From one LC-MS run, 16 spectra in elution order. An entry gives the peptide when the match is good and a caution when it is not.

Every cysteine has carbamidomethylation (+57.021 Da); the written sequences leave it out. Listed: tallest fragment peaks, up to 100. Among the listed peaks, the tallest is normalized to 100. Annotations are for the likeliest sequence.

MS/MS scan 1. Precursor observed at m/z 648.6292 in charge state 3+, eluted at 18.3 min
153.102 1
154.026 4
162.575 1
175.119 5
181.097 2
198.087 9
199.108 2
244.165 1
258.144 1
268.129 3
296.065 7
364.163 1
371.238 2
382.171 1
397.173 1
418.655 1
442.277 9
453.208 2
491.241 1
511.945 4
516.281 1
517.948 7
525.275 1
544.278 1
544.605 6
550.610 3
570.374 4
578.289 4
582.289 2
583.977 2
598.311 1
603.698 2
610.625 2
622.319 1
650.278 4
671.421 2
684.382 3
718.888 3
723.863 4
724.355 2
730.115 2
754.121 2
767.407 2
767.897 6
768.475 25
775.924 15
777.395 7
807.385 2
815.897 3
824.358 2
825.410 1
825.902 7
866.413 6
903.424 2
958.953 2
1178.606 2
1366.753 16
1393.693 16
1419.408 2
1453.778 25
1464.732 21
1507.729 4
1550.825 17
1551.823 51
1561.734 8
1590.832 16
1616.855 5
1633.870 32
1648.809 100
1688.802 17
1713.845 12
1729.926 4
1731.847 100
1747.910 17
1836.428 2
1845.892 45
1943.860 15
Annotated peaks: 175.119 = y1; 181.097 = internal PT-H2O; 198.087 = b3-H3PO4; 199.108 = internal PT; 296.065 = b3; 371.238 = y3; 382.171 = b5-H3PO4; 442.277 = y4; 453.208 = b6-H3PO4; 570.374 = y5; 671.421 = y6; 723.863 = y13-H2O^2; 724.355 = y13-NH3^2; 768.475 = y7; 775.924 = y15-H3PO4^2; 815.897 = y15-H2O^2; 1366.753 = y13-H3PO4; 1393.693 = y12; 1453.778 = y14-H3PO4; 1464.732 = y13; 1550.825 = y15-H3PO4; 1648.809 = y15; 1731.847 = y16-H3PO4
Proposed peptide: GGT(ph)PSASTRNS(ph)PTKAPVR
Chance of being right: 0.75
Could also be: GGT(ph)PSAS(ph)TRNSPTKAPVR (prob. 0.15); GGT(ph)PSAST(ph)RNSPTKAPVR (prob. 0.05)
Measured neutral mass: 1942.866 Da

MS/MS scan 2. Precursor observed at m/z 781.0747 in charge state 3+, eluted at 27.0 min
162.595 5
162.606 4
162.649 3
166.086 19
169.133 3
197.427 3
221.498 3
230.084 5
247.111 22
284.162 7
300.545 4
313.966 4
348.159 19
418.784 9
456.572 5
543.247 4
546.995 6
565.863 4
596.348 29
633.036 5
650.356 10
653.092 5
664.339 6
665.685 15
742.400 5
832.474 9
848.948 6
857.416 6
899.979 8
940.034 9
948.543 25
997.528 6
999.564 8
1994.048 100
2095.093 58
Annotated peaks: 247.111 = b2; 284.162 = b3-CH4SO; 348.159 = b3; 596.348 = y5; 832.474 = y7; 848.948 = y15^2; 948.543 = y18-H3PO4^2; 997.528 = y18^2; 1994.048 = y18; 2095.093 = y19
Proposed peptide: VM(ox)TPVTSGKTS(ph)PVKHVPQPVR
Chance of being right: 0.60
Could also be: VM(ox)TPVTSGKT(ph)SPVKHVPQPVR (prob. 0.15); VM(ox)TPVTS(ph)GKTSPVKHVPQPVR (prob. 0.10)
Measured neutral mass: 2340.202 Da

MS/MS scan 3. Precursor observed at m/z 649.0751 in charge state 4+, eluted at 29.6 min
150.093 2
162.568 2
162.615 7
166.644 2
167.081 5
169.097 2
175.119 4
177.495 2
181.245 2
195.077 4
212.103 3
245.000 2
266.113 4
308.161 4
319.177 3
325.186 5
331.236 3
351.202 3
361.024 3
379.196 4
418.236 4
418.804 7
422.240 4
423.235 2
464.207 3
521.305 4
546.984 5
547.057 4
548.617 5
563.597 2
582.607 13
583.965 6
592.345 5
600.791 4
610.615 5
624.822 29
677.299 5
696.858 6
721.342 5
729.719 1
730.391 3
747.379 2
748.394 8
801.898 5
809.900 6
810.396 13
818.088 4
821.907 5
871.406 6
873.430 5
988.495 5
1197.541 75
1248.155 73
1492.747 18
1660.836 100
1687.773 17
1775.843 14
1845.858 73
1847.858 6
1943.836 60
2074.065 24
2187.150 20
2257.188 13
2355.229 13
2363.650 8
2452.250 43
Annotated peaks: -
Proposed peptide: not identified
Measured neutral mass: 2592.271 Da

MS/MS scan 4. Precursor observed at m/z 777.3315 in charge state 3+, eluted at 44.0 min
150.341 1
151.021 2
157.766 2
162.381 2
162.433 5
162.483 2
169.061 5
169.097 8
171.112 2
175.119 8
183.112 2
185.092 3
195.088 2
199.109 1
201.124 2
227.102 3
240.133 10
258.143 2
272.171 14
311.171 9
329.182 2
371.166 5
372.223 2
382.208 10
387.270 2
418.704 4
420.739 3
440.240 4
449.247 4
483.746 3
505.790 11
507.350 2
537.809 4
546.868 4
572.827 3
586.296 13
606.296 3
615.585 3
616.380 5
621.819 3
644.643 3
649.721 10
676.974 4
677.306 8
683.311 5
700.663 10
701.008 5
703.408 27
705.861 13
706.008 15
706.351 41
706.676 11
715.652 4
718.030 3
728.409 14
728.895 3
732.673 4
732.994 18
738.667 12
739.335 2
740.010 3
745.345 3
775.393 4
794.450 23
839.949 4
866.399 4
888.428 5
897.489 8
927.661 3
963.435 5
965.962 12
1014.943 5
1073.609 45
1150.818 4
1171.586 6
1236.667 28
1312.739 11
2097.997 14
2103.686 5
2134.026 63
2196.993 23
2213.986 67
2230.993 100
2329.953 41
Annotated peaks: 169.061 = b2-NH3; 175.119 = y1; 387.270 = y3; 420.739 = y7^2; 440.240 = y8-H2O^2; 449.247 = y8^2; 505.790 = y9^2; 616.380 = y5; 703.408 = y6; 888.428 = y15^2; 897.489 = y8; 1236.667 = y11
Proposed peptide: ANS(ph)SDSERS(ph)PELGHSTQVLR
Chance of being right: 0.40
Could also be: ANSS(ph)DSERS(ph)PELGHSTQVLR (prob. 0.35); ANS(ph)SDS(ph)ERSPELGHSTQVLR (prob. 0.10); ANSS(ph)DS(ph)ERSPELGHSTQVLR (prob. 0.05); none of these (prob. 0.10)
Measured neutral mass: 2328.973 Da

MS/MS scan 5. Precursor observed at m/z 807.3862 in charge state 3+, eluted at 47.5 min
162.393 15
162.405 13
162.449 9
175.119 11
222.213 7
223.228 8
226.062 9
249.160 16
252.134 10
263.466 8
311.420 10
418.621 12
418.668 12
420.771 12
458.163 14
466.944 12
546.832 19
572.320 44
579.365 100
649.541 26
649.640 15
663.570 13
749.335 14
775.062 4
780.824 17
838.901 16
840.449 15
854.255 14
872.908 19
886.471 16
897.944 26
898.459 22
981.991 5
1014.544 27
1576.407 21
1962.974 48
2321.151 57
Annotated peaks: 175.119 = y1; 249.160 = a2; 458.163 = b3; 572.320 = y10^2; 579.365 = y5; 897.944 = y16^2; 981.991 = y18^2; 1962.974 = y18
Proposed peptide: YIT(ph)PAPSAKTS(ph)PTTHQPPPIR
Chance of being right: 0.35
Could also be: Y(ph)ITPAPSAKTS(ph)PTTHQPPPIR (prob. 0.25); YIT(ph)PAPSAKT(ph)SPTTHQPPPIR (prob. 0.05); YIT(ph)PAPS(ph)AKTSPTTHQPPPIR (prob. 0.05); none of these (prob. 0.30)
Measured neutral mass: 2419.137 Da

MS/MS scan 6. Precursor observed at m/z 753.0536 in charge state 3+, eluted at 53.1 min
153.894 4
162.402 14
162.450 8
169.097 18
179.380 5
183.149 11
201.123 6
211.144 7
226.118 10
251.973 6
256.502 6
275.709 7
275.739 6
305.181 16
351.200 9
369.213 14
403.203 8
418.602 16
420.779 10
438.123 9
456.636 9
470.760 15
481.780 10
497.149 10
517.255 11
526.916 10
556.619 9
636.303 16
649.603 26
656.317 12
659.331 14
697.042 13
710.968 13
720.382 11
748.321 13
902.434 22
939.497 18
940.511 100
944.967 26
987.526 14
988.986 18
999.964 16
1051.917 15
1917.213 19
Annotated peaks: 169.097 = b2; 183.149 = internal PI-CO; 201.123 = internal IS; 211.144 = internal PI; 305.181 = y3; 351.200 = b4-H2O; 369.213 = b4; 470.760 = y9^2; 517.255 = y5; 659.331 = b13^2; 720.382 = parent-H3PO4^3; 939.497 = y19-H3PO4^2; 940.511 = y9; 944.967 = y18^2
Proposed peptide: APISPGLDVKGTT(ph)PPKTPDTGK
Chance of being right: 0.75
Could also be: APISPGLDVKGT(ph)TPPKTPDTGK (prob. 0.10)
Measured neutral mass: 2256.139 Da

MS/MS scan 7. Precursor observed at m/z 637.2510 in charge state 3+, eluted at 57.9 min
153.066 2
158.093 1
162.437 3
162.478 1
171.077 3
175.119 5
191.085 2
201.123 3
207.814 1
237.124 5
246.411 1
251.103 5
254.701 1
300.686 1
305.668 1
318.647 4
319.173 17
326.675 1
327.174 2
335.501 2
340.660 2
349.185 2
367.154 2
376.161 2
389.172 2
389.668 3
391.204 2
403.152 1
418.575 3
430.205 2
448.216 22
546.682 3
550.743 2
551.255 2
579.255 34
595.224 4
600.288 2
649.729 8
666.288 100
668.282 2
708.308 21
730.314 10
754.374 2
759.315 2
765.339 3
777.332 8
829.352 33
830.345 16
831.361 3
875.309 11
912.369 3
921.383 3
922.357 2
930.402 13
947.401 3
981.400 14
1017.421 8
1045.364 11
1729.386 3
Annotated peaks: 158.093 = y1-NH3; 175.119 = y1; 201.123 = internal LS; 251.103 = internal YS; 319.173 = y3; 327.174 = b3-H3PO4; 430.205 = y4-H2O; 448.216 = y4; 579.255 = y5; 595.224 = b5-H3PO4; 666.288 = y6; 708.308 = b6-H3PO4; 829.352 = y7; 875.309 = b7-H2O; 930.402 = y8
Proposed peptide: S(ph)RTTS(ph)LSSTYSMEGSR
Chance of being right: 0.35
Could also be: S(ph)RTT(ph)SLSSTYSMEGSR (prob. 0.20); SRT(ph)TS(ph)LSSTYSMEGSR (prob. 0.20); SRT(ph)T(ph)SLSSTYSMEGSR (prob. 0.10); none of these (prob. 0.15)
Measured neutral mass: 1908.731 Da

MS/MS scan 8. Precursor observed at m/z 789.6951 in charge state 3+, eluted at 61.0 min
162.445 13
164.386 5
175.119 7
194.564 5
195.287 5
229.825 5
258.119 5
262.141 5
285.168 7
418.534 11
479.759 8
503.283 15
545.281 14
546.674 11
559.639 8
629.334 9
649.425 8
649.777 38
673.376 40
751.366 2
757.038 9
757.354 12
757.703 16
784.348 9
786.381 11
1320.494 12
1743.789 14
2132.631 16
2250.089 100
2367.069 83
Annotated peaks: 262.141 = y2; 285.168 = b2; 479.759 = b8^2; 503.283 = y4; 545.281 = b4; 673.376 = b5; 757.038 = parent-H3PO4^3; 2367.069 = parent
Proposed peptide: RQPYKPTSTSS(ph)SMDAFLQDK
Chance of being right: 0.25
Could also be: RQPYKPTSTSSS(ph)MDAFLQDK (prob. 0.25); RQPYKPTSTS(ph)SSMDAFLQDK (prob. 0.20); RQPYKPTST(ph)SSSMDAFLQDK (prob. 0.10); none of these (prob. 0.20)
Measured neutral mass: 2366.063 Da

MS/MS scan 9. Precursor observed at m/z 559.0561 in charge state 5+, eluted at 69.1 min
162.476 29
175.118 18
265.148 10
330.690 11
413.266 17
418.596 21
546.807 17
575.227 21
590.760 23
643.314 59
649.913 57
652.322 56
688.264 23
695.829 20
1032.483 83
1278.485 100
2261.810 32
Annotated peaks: 175.118 = y1; 575.227 = b10^2; 590.760 = b11-H3PO4^2; 643.314 = y11-H2O^2; 652.322 = y11^2; 695.829 = b13-H3PO4^2; 1032.483 = y8; 1278.485 = b11
Proposed peptide: GS(ph)PQHRGSFDEPLGTLSQDFDKHR
Chance of being right: 0.70
Could also be: GSPQHRGS(ph)FDEPLGTLSQDFDKHR (prob. 0.15)
Measured neutral mass: 2790.244 Da

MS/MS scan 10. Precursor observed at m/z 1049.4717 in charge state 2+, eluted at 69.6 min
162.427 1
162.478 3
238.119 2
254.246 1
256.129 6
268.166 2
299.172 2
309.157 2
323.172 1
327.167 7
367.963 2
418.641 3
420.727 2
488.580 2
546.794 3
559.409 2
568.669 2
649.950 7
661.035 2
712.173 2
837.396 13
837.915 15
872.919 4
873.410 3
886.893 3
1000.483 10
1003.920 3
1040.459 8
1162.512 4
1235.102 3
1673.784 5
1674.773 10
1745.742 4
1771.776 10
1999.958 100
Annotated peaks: -
Proposed peptide: no peptide assigned
Measured neutral mass: 2096.929 Da

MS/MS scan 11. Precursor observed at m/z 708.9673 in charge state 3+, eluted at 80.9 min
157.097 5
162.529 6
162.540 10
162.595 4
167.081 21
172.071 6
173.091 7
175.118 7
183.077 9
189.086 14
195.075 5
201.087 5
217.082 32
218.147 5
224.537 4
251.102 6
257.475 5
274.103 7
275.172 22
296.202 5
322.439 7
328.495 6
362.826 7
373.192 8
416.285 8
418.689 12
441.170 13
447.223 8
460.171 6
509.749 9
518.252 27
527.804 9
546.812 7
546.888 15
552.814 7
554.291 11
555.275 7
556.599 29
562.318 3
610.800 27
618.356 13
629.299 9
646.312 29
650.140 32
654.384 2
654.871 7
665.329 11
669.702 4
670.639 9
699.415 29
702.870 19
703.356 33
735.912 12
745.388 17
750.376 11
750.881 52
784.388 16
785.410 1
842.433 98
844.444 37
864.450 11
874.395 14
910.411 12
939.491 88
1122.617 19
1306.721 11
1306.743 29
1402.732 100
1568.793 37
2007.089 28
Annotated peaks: -
Proposed peptide: no reliable match
Measured neutral mass: 2123.880 Da

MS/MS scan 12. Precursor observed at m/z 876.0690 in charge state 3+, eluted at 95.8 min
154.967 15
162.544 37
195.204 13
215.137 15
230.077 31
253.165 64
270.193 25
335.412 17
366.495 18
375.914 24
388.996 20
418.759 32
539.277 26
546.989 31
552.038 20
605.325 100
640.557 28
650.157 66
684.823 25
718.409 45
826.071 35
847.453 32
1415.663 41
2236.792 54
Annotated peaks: 253.165 = b2-NH3; 270.193 = b2; 605.325 = y6; 718.409 = y7; 847.453 = b7
Proposed peptide: LRPFFEGM(ox)SQSSS(ph)QTEIGSLNSK
Chance of being right: 0.20
Could also be: LRPFFEGM(ox)SQSS(ph)SQTEIGSLNSK (prob. 0.10); LRPFFEGM(ox)SQS(ph)SSQTEIGSLNSK (prob. 0.10); LRPFFEGM(ox)S(ph)QSSSQTEIGSLNSK (prob. 0.10); none of these (prob. 0.50)
Measured neutral mass: 2625.185 Da

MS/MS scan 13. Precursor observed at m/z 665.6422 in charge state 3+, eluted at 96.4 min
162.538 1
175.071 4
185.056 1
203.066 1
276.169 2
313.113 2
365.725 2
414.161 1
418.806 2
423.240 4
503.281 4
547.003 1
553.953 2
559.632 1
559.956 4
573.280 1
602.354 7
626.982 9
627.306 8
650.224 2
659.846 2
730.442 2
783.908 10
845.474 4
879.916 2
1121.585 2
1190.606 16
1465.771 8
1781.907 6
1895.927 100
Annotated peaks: 365.725 = b6^2; 423.240 = b7^2; 573.280 = y5; 730.442 = b6; 845.474 = b7
Proposed peptide: IDLKFIDT(ph)TS(ph)KFGHGR
Chance of being right: 0.25
Could also be: IDLKFIDTT(ph)S(ph)KFGHGR (prob. 0.15); IDLKFIDT(ph)T(ph)SKFGHGR (prob. 0.10); none of these (prob. 0.50)
Measured neutral mass: 1993.905 Da

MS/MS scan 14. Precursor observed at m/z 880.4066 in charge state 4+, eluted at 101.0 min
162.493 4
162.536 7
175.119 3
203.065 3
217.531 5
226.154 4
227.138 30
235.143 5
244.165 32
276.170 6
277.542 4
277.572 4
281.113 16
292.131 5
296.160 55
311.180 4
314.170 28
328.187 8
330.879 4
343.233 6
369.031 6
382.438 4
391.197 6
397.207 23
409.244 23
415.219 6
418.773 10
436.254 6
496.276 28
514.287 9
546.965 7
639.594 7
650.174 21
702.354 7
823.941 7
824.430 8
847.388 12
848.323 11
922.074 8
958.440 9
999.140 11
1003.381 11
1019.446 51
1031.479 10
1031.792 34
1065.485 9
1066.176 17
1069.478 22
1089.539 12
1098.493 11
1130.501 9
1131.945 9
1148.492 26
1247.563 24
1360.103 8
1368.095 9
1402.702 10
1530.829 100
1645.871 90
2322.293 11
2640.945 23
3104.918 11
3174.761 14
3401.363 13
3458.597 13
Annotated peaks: 203.065 = internal DS; 226.154 = y2-H2O; 227.138 = b2; 244.165 = y2; 276.170 = internal FK; 296.160 = b3-H2O; 314.170 = b3; 343.233 = y3; 409.244 = b4-H2O; 436.254 = y8-NH3^2; 496.276 = b5-H2O; 514.287 = b5; 1530.829 = y15; 1645.871 = y16
Proposed peptide: (ac)-ALSLSQDRS(ph)FDDDDSVDGSRPSSAQAAFKVPK
Chance of being right: 0.35
Could also be: (ac)-ALSLSQDRSFDDDDS(ph)VDGSRPSSAQAAFKVPK (prob. 0.20); none of these (prob. 0.45)
Measured neutral mass: 3517.597 Da

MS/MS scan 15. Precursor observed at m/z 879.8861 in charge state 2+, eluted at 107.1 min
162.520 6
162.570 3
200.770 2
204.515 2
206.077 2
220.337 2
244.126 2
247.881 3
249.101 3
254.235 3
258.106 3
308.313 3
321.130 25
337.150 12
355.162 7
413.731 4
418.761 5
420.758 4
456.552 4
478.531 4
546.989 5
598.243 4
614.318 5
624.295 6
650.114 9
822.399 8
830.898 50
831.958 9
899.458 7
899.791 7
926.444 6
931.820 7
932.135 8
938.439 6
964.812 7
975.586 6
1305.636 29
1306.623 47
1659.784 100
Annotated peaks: -
Proposed peptide: unidentified
Measured neutral mass: 1757.758 Da

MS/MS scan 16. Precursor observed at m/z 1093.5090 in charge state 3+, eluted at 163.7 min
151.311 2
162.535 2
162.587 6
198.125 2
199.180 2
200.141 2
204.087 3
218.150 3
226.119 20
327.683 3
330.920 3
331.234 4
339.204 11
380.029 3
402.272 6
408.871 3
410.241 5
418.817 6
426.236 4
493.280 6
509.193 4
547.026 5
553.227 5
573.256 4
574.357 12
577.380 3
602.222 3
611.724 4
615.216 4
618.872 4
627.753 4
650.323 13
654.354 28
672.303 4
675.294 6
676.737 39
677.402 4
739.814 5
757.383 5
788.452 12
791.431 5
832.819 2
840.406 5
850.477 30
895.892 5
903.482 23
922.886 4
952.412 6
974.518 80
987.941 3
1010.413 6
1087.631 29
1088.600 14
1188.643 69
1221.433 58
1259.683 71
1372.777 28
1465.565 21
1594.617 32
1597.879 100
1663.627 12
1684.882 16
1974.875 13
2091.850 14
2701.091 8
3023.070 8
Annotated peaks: 198.125 = internal PQ-CO; 200.141 = y2-H2O; 218.150 = y2; 226.119 = internal PQ; 331.234 = y3; 339.204 = internal PQL; 402.272 = y4; 410.241 = internal PQLA; 426.236 = internal SPQL; 509.193 = b4; 574.357 = y6; 602.222 = b11-H2O^2; 627.753 = b12-H3PO4^2; 676.737 = b12^2; 788.452 = y8; 832.819 = b15-NH3^2; 903.482 = y9; 974.518 = y10; 1010.413 = b18^2; 1188.643 = y12; 1221.433 = b11; 1259.683 = y13; 1372.777 = y14; 1465.565 = b13; 1594.617 = b14; 1597.879 = y16; 1663.627 = b15-H2O
Proposed peptide: HSHM(ox)SSSGS(ph)INMLESPQLATLADDVTAALAK
Chance of being right: 0.25
Could also be: HSHM(ox)S(ph)SSGSINMLESPQLATLADDVTAALAK (prob. 0.25); HSHM(ox)SS(ph)SGSINMLESPQLATLADDVTAALAK (prob. 0.25); HSHM(ox)SSS(ph)GSINMLESPQLATLADDVTAALAK (prob. 0.20)
Measured neutral mass: 3277.505 Da

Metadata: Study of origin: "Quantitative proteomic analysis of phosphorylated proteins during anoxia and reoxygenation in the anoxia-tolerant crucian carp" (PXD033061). The sample is from Carassius carassius. The sample: material: brain; extract: phosphopeptides (TiO2 enrichment). Enzyme: trypsin. Measurements were performed with Q Exactive as the instrument.